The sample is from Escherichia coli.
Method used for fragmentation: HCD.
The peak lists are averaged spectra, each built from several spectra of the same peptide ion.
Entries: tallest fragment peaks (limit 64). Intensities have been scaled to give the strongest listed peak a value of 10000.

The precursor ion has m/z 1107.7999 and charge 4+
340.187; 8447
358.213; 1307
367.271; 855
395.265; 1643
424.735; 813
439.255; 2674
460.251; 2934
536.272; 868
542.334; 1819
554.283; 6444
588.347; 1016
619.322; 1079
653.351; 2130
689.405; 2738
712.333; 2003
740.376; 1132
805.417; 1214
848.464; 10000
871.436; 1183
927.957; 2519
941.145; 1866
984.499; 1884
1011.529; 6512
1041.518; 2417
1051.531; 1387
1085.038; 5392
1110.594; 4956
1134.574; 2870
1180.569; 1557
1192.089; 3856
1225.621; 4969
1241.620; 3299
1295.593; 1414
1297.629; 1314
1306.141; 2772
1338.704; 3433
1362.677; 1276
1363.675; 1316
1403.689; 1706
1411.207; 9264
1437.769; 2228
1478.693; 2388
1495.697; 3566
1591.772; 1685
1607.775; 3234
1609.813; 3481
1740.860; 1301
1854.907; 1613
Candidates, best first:
* IAPIFFNTM(ox)EDAGALPIEVDVSNLNMGDVIDVYPYKGEVR (confident, 99%)
Modified residues: oxidation on M9 | Monoisotopic mass: 4427.1705 Da | Organism: Escherichia coli | Order not shown by the fragments: I1-I4, N7-M9, A12-L15, G27-D28, P34-Y35, G37-R40
Interpreted peaks:
ion	m/z
internal PIE	340.187
internal PIF	358.213
a4	367.271
b4	395.265
y7(2+)	424.735
internal PIEV	439.255
y4	460.251
b5	542.334
internal PIEVD	554.283
y5	588.347
internal PIFFN	619.322
internal PIEVDV	653.351
b6	689.405
y14(2+)	805.417
y7	848.464
y16(2+)	927.957
y25(3+)	941.145
y17(2+)	984.499
y8	1011.529
y18(2+)	1041.518
b9	1051.531
y19(2+)	1085.038
y9	1110.594
y20(2+)	1134.574
b10	1180.569
y21(2+)	1192.089
y10	1225.621
y22(2+)	1241.620
b11	1295.593
y23-NH3(2+)	1297.629
y23(2+)	1306.141
y11	1338.704
y24(2+)	1362.677
y25(2+)	1411.207
y12	1437.769
b15	1607.775
y14	1609.813
y15	1740.860
y16	1854.907